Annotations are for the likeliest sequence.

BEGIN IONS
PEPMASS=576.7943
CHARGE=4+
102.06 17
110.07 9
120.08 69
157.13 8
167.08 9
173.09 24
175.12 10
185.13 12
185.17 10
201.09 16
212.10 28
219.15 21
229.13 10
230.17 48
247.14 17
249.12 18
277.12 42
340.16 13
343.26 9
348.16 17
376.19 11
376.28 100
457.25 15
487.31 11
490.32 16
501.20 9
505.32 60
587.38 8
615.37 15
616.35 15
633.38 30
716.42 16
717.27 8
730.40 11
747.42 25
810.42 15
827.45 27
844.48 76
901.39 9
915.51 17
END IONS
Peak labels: 376.28: y1 | 505.32: y2 | 633.38: y3 | 747.42: y4 | 844.48: y5 | 915.51: y6 | 201.09: b2 | 501.20: b5 | 717.27: b7 | 901.39: b9 | 487.31: y2-18 | 615.37: y3-18 | 616.35: y3-17 | 730.40: y4-17 | 827.45: y5-17 | 173.09: a2 | 157.13: int LA-28 | 185.13: int LA | 212.10: int PN | 219.15: int VF-28 | 247.14: int VF | 249.12: int FE-28 | 277.12: int FE | 340.16: int PNQ | 348.16: int FEA | 376.19: int VFE | 102.06: imm(E) | 120.08: imm(F) | 230.17: whole tag
Possible sequences: {"AEDNADTLALVFEAPNQEK[TMT6plex]": "firm, 99%"}
PTMs: a TMT 6/10/11-plex tag on K19 | Calculated mass: 2303.1484 Da | Explained intensity: 86% | Protein match: Proliferating cell nuclear antigen (PCNA, P12004) | Location: 92-110 | Neutral mass: 2303.148 Da

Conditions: The sample derives from Homo sapiens. The sample: strain: iPSC line with NKX2-1 GFP and SFTPC tdTomato reporters; material: iPSC-derived alveolar epithelial type 2 cells; genotype: doxycycline-inducible KRAS G12D in AAVS1; extract: whole proteome; tmt mix: doxycycline vs vehicle. Enzymatic digestion was performed using trypsin. Spectra were acquired on Q Exactive HF-X. These are deconvoluted peaks, so an ion of higher charge, the precursor included, can appear at its 1+ m/z.